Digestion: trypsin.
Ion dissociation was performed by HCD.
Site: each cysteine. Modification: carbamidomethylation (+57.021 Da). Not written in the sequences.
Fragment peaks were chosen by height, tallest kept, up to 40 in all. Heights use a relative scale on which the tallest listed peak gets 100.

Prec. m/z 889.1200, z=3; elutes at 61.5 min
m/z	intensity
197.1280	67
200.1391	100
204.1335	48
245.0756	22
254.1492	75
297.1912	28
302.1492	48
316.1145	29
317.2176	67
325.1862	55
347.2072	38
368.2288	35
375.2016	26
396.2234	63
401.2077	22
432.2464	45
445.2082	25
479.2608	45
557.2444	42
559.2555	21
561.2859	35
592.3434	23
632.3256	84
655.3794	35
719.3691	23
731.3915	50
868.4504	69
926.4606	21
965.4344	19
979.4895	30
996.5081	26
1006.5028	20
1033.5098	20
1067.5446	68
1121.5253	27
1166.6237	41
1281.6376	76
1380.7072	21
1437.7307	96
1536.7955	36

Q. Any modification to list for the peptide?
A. No, none.

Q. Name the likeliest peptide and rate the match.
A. GFPVGAATLADEVGVDVAQHVAEDLGK
Confidence in the match: high, 99%
Other candidates: none in contention

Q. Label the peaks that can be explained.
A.
- internal PV, 197.1280
- y2, 204.1335
- internal DE, 245.0756
- internal PVG, 254.1492
- b3, 302.1492
- internal ADE, 316.1145
- y3, 317.2176
- internal PVGA, 325.1862
- internal PVGAA, 396.2234
- y4, 432.2464
- y5, 561.2859
- y6, 632.3256
- y14 2+, 719.3691
- y7, 731.3915
- y8, 868.4504
- y18 2+, 926.4606
- y9-NH3, 979.4895
- y9, 996.5081
- y10, 1067.5446
- y11, 1166.6237
- y12, 1281.6376
- y13, 1380.7072
- y14, 1437.7307
- y15, 1536.7955

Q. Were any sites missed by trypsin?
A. No.

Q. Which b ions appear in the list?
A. b3.

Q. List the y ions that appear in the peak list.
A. y2, y3, y4, y5, y6, y7, y8, y9, y10, y11, y12, y13, y14, y15 and y18.